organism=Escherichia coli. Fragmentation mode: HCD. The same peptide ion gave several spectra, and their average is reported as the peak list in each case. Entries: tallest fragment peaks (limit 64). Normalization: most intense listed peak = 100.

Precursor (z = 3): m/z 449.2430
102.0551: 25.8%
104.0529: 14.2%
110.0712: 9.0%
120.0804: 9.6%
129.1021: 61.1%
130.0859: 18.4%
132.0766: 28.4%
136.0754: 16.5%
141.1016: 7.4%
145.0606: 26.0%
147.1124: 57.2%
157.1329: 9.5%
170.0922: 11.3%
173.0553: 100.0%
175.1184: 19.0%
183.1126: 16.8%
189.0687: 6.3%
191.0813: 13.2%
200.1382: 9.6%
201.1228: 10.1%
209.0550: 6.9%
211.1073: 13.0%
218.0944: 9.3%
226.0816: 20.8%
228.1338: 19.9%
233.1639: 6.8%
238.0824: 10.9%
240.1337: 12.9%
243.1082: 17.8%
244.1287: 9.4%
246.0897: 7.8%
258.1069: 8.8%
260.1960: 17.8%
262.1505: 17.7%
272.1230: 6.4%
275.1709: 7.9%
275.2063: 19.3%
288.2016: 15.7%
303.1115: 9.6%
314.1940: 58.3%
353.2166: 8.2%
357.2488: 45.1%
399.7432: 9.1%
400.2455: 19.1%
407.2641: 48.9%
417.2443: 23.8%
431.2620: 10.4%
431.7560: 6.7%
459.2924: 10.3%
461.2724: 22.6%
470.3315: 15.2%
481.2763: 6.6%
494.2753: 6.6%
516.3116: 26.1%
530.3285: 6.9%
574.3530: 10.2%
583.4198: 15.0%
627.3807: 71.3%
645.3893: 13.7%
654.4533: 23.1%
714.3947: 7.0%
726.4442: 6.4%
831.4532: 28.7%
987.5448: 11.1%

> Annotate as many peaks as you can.
y1 +K 147.1124, y2 +K 275.2063, y4 +AD 461.2724, y5 +I 574.3530, y6 +A 645.3893, y8 +GE 831.4532, y10 +GV 987.5448, y10(2+) 494.2753, b2 +LN 228.1338, y1-H2O 129.1021, y1-NH3 130.0859, y6-H2O 627.3807, y6-H2O(2+) 314.1940, b2-NH3 211.1073, a2 200.1382, internal GEA 258.1069, internal NMG 303.1115, immonium E 102.0551, immonium M 104.0529

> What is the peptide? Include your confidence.
LNMGVGEAIADKK, confident

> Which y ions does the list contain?
y1, y2, y4, y5, y6, y8 and y10.